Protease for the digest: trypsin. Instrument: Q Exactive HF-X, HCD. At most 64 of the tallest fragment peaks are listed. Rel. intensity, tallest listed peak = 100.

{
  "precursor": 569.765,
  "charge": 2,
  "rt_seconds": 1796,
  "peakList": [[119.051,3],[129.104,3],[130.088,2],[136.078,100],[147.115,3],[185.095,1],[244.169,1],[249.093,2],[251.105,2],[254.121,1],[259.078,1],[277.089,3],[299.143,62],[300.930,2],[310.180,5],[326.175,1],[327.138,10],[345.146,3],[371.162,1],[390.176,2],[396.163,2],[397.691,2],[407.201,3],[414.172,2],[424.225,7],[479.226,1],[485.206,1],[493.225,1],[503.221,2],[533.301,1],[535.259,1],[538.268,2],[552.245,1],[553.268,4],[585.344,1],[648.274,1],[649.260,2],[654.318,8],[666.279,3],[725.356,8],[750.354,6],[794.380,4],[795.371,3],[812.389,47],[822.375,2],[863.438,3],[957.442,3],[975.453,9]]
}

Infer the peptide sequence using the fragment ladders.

Precursor (2+) at m/z 569.765: neutral mass 1137.515 Da.

y series read C-terminus first; origin at water plus a proton (19.018):
y1 147.115: +128.097 = K
y2 310.180: +163.065 = Y
y3 424.225: +114.045 = N
y4 553.268: +129.043 = E
y5 654.318: +101.050 = T
y6 725.356: +71.038 = A
y7 812.389: +87.033 = S
y8 975.453: +163.064 = Y
MH+ exceeds the last y ion by 163.07, corresponding to Y

b series, reading in from the N-terminus, initial value a proton (1.007):
b2 327.138: +326.131 = possibly Y + Y
b3 414.172: +87.034 = S
b4 485.206: +71.034 = A

The sequence assigned to this spectrum is YYSATENYK, and its computed mass is 1137.498 Da.

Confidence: 0.99
Labelled peaks:
129.10  y1-H2O
130.09  y1-NH3
136.08  immonium Y
147.12  y1
251.11  YS internal
299.14  a2
310.18  y2
327.14  b2
345.15  TEN internal
396.16  b3-H2O
397.69  y7-H2O++
407.20  y3-NH3
414.17  b3
424.23  y3
479.23  y8-H2O++
485.21  b4
535.26  y4-H2O
553.27  y4
654.32  y5
725.36  y6
794.38  y7-H2O
812.39  y7
957.44  y8-H2O
975.45  y8
Likely interfering peptide: M(+15.99)EIGC(+57.02)ASVEK (2+), giving b2 277.09, b3 390.18, y5 533.30, y7 750.35, y8 863.44